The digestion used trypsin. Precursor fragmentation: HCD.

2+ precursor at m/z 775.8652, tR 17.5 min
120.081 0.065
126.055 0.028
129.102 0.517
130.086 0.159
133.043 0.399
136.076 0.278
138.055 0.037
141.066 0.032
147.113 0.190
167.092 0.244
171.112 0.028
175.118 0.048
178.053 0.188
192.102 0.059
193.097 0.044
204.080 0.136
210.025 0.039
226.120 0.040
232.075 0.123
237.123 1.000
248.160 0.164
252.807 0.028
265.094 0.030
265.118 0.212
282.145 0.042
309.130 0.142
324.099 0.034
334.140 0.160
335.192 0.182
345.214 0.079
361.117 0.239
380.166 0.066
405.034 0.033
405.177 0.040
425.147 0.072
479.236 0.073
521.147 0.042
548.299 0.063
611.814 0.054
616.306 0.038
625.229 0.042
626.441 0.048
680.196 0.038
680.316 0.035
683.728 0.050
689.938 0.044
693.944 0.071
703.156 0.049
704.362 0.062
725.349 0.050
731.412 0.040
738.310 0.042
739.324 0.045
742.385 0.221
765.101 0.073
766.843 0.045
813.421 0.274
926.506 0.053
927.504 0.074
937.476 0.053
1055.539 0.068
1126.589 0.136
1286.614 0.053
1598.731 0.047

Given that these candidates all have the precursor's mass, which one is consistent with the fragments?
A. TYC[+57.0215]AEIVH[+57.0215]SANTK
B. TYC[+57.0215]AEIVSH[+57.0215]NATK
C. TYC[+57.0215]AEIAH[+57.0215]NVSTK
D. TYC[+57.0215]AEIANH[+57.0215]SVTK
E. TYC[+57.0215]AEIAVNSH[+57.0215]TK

Option C, TYC[+57.0215]AEIAH[+57.0215]NVSTK.

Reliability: probable, 90%
Peak assignments: a2 (237.123) | y1-H2O (129.102) | imm(C(cam)) (133.043) | imm(Y) (136.076) | y7 (813.421) | C[+57.0215]AE internal (361.117) | y6 (742.385) | b2 (265.118) | y1 (147.113) | y3 (335.192) | y2 (248.160) | y1-NH3 (130.086) | H[+57.0215]N internal (309.130) | C[+57.0215]A-CO internal (204.080) | y10 (1126.589) | C[+57.0215]A internal (232.075) | AH[+57.0215]NV internal (479.236) | b3 (425.147) | y9 (1055.539) | AH[+57.0215]N internal (380.166) | y5 (548.299) | y11 (1286.614) | y8 (926.506) | y12^2 (725.349) | b6 (738.310) | b5 (625.229) | YC[+57.0215] internal (324.099)